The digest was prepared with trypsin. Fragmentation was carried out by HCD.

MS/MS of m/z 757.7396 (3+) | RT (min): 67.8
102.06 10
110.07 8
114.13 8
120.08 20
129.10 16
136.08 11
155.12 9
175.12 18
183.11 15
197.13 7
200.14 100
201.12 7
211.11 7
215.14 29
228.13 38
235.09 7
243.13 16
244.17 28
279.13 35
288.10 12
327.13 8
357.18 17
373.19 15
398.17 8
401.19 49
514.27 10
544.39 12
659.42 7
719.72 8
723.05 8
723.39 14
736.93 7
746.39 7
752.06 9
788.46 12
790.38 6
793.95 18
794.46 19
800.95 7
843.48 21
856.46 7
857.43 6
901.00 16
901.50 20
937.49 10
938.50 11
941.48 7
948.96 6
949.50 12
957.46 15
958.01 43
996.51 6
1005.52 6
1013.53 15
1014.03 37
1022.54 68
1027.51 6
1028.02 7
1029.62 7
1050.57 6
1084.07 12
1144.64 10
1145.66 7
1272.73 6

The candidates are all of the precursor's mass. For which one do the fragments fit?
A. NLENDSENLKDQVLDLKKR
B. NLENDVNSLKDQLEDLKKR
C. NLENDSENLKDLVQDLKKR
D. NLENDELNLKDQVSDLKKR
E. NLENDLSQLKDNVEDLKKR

Chosen: B (NLENDVNSLKDQLEDLKKR).

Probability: 99%
Fragment assignments:
ion	m/z
y1	175.12
y4	544.39
y5	659.42
y6	788.46
y8	1029.62
y9	1144.64
y10	1272.73
y12^2	736.93
y13^2	793.95
y14^2	843.48
y15^2	901.00
y16^2	958.01
y17^2	1022.54
y18^3	719.72
b2	228.13
b3	357.18
y16-NH3^2	949.50
y17-H2O^2	1013.53
y17-NH3^2	1014.03
b2-NH3	211.11
a2	200.14
parent-NH3^3	752.06
int(SL-H2O)	183.11
int(SL)	201.12
int(LE-CO)	215.14
int(LE)	243.13
E immonium	102.06
y13^2+i	794.46
y15^2+i	901.50